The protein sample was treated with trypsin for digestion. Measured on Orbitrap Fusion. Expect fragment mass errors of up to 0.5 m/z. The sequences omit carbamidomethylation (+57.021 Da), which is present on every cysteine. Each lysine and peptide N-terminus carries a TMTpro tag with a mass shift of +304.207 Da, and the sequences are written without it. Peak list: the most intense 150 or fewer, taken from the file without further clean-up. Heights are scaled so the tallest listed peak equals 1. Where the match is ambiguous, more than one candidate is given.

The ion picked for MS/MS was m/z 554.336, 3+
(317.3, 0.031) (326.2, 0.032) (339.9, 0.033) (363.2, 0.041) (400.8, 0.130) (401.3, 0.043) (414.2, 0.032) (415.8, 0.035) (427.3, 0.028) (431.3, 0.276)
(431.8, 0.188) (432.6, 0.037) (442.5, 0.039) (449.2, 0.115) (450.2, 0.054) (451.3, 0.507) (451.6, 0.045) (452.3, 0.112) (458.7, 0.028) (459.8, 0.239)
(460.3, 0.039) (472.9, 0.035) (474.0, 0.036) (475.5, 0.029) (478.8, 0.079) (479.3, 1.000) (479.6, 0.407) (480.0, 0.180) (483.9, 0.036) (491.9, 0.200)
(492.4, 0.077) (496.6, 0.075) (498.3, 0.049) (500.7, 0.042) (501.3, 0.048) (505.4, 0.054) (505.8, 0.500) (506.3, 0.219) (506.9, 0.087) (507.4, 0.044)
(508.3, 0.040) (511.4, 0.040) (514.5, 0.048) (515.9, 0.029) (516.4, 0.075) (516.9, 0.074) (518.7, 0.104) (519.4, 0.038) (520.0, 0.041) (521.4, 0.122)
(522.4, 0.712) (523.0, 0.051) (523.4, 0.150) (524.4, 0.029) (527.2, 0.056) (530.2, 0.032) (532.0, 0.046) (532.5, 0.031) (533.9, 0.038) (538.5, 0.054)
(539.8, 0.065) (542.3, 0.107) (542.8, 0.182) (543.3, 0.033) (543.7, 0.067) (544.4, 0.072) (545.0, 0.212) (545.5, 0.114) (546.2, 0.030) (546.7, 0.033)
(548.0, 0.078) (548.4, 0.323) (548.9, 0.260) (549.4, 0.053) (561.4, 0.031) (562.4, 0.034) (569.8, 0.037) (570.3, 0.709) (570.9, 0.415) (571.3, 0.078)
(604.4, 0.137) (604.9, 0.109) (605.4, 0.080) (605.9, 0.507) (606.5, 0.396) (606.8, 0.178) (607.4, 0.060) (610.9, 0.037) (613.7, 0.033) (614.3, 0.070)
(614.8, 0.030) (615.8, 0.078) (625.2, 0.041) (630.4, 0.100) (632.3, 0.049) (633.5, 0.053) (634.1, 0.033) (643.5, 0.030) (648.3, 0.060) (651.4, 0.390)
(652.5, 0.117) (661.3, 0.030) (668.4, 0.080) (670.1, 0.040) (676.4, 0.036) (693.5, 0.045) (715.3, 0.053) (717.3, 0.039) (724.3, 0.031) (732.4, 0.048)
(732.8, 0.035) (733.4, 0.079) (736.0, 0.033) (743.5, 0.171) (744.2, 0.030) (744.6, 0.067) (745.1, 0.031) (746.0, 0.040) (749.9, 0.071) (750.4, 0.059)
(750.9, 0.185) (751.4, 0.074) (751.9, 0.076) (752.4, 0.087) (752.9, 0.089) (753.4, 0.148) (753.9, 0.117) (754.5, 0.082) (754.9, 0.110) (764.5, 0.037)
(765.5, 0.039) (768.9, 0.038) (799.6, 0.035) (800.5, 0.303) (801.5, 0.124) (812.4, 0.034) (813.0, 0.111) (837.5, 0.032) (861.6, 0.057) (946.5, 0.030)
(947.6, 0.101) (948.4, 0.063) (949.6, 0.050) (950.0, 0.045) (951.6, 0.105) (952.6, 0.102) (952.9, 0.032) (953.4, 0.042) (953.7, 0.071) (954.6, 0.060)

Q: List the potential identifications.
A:
#1 HTSLGPLEAK (confidence 0.99)

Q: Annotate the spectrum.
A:
- b5++, 400.8
- y5++, 431.3
- b6++, 449.2
- y1, 451.3
- y6++, 459.8
- b7++, 505.8
- y2, 522.4
- precursor-H2O+++, 548.4
- b8++, 570.3
- b9++, 605.9
- b3, 630.4
- y3, 651.4
- y3 iso1, 652.5
- b4, 743.5
- y4, 764.5
- b5, 800.5
- b5 iso1, 801.5
- y5, 861.6

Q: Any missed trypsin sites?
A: None were missed.